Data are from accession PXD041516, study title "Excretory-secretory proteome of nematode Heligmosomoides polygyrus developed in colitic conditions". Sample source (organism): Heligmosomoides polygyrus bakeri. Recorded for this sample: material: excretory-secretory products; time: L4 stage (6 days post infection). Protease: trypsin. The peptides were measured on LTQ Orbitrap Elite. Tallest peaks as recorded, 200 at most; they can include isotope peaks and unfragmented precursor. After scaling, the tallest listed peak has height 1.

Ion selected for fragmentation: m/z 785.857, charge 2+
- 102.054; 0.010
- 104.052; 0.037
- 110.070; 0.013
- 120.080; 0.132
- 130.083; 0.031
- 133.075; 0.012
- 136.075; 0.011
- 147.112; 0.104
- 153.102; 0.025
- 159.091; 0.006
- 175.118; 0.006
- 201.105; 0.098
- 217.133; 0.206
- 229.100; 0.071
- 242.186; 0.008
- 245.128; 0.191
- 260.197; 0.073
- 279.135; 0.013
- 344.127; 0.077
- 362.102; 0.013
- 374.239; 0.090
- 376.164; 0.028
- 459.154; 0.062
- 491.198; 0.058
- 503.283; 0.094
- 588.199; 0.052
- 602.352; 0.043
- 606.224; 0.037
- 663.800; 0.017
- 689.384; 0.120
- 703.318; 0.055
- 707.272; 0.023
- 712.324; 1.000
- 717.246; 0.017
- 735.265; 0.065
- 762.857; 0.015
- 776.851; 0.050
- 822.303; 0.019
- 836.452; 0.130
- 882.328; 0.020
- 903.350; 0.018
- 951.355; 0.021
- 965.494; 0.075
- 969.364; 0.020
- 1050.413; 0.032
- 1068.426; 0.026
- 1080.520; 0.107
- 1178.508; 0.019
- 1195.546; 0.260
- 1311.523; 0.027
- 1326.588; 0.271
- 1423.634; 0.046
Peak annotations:
147.112: y1+ +K
260.197: y2+ +L
374.239: y3+ +N
503.283: y4+ +E
602.352: y5+ +V
689.384: y6+ +S
836.452: y7+ +F
965.494: y8+ +E
1080.520: y9+ +D
1195.546: y10+ +D
1326.588: y11+ +M
663.800: y11++
1423.634: y12+ +P
712.324: y12++
245.128: b2+ +FP
376.164: b3+ +M
491.198: b4+ +D
606.224: b5+ +D
735.265: b6+ +E
882.328: b7+ +F
969.364: b8+ +S
1068.426: b9+ +V
1311.523: b11+ +EN
242.186: y2-H2O+
1178.508: y10-NH3+
703.318: y12-H2O++
717.246: b6-H2O+
951.355: b8-H2O+
1050.413: b9-H2O+
217.133: a2+
707.272: a6+
776.851: prec-H2O++
201.105: PM-CO internal
229.100: PM internal
344.127: PMD internal
362.102: MDD internal
459.154: PMDD internal
588.199: PMDDE internal
102.054: immonium E
104.052: immonium M
120.080: immonium F
Leading candidate: FPMDDEFSVENLK - near certain, 99%
Modified residues: none
Chemical formula: C70H103N15O24S
Calculated mass: 1569.7021 Da
Backbone bonds with an ion: 12 of 12
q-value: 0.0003
Measured neutral mass: 1569.699 Da
Residues the ladder does not order: none